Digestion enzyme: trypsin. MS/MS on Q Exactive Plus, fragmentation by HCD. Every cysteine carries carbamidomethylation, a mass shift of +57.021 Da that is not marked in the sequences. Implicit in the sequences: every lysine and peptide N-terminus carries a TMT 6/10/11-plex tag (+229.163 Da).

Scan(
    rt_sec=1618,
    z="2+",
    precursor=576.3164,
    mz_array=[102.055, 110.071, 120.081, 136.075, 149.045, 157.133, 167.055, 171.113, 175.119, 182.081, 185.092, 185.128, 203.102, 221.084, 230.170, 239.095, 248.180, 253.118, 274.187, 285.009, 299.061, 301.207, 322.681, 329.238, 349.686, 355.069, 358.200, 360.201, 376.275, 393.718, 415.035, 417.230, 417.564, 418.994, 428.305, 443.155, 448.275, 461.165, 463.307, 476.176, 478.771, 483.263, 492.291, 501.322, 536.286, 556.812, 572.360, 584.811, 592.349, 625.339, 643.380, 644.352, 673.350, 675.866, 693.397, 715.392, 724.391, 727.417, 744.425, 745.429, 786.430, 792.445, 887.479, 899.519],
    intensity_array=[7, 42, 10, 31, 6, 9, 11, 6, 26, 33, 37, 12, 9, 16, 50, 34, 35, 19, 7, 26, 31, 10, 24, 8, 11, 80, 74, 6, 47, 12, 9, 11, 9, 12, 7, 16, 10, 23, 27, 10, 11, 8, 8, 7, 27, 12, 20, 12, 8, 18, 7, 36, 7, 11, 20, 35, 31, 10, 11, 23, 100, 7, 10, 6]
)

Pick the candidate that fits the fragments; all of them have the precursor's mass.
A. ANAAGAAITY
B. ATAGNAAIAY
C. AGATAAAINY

Best fit: B
Matching b and y ions: 2 for A, 7 for B and 2 for C.

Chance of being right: 0.99
Peak labels:
* 136.075 = immonium Y
* 182.081 = y1
* 230.170 = tag ion
* 253.118 = y2
* 301.207 = b1
* 644.352 = b5
* 715.392 = b6
* 786.430 = b7
* 899.519 = b8